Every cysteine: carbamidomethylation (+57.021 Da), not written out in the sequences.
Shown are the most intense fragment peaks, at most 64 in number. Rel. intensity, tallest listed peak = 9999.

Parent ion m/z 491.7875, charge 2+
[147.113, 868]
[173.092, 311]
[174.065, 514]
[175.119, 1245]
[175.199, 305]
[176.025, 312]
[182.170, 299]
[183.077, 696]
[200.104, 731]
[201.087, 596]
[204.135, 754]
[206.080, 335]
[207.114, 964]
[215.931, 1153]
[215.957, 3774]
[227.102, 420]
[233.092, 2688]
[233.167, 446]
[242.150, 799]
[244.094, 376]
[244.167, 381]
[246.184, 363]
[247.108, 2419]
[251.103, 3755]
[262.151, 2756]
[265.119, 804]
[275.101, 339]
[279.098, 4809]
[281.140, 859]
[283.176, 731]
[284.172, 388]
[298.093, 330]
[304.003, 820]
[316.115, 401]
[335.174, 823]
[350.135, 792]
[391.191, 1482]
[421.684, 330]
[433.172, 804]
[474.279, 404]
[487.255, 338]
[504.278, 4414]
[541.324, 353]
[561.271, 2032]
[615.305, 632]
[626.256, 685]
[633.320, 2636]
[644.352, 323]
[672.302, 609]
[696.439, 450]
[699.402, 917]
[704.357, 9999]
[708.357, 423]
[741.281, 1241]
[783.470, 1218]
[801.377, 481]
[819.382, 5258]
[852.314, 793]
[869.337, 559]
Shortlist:
1. AQSSLVLHK (good, 90%)
Molecular formula: C43H75N13O13
Calculated mass: 981.5607 Da
Taxon: Danio rerio
Precursor neutral mass: 981.560 Da
Order not shown by the fragments: A1-Q2, S4-L5, V6-L7
Identified fragments: 783.470 y7+, 699.402 b7+, 147.113 y1+, 200.104 b2+, 183.077 b2-NH3+, 696.439 y6+, 284.172 y2+, 487.255 b5+
Likely interfering peptide: YDAELESR (2+), giving 175.119 y1+, 262.151 y2+, 279.098 b2+, 350.135 b3+, 391.191 y3+, 504.278 y4+, 633.320 y5+, 704.357 y6+, 819.382 y7+

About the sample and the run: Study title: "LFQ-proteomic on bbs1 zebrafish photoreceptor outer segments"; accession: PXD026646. Taxon: Danio rerio. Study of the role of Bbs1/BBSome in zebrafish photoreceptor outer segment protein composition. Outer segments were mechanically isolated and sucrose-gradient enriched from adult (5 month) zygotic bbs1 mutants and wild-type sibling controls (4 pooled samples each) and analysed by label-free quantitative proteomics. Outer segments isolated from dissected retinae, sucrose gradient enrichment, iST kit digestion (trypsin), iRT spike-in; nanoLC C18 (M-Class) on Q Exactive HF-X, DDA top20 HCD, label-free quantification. Sample conditions: material: photoreceptor outer segments (retina); genotype: bbs1 knockout; time: adult, 5 months; extract: sucrose gradient enriched outer segments. Proteins were proteolysed with trypsin. Peptide fragmentation: HCD.